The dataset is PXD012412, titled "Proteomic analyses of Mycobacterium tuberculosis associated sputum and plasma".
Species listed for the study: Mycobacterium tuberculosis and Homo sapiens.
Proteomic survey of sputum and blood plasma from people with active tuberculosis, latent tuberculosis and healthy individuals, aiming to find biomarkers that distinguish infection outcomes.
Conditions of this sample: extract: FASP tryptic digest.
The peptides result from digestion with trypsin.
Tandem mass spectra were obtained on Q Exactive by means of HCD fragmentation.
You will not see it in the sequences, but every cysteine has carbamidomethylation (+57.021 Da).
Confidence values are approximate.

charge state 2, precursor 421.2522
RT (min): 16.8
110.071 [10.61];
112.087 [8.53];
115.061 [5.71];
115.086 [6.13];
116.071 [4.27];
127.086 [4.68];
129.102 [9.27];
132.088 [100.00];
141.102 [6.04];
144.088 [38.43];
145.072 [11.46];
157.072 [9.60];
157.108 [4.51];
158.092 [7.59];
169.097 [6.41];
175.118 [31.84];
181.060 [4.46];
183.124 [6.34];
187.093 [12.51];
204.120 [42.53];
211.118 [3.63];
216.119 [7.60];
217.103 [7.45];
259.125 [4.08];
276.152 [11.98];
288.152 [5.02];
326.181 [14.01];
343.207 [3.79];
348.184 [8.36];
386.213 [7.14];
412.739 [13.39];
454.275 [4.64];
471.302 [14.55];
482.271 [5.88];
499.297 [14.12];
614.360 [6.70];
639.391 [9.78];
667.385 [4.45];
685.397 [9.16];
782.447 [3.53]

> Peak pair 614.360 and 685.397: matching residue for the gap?
Here the gap is 71.037, a match for alanine (A) with its residue mass of 71.037.

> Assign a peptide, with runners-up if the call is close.
RATGIPAR (99%)

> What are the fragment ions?
175.118 (y1); 343.207 (y3); 614.360 (y6); 685.397 (y7); 386.213 (b4); 499.297 (b5); 667.385 (b7); 157.108 (y1-H2O); 158.092 (y1-NH3); 326.181 (y3-NH3); 211.118 (b2-NH3); 482.271 (b5-NH3); 471.302 (a5); 639.391 (a7); 412.739 (parent-NH3 2+); 112.087 (imm R-NH3)

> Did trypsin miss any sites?
missed=1; after R1.

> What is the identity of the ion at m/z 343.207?
m/z 343.207 is due to y3, that is, the last 3 residues (PAR), charge 1+.

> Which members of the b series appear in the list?
b4, b5 and b7.

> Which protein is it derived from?
Immunoglobulin kappa variable 3D-7 (IGKV3D-7, A0A0C4DH55, Homo sapiens), residues 78 to 85; number of other genes with the same peptide: 4.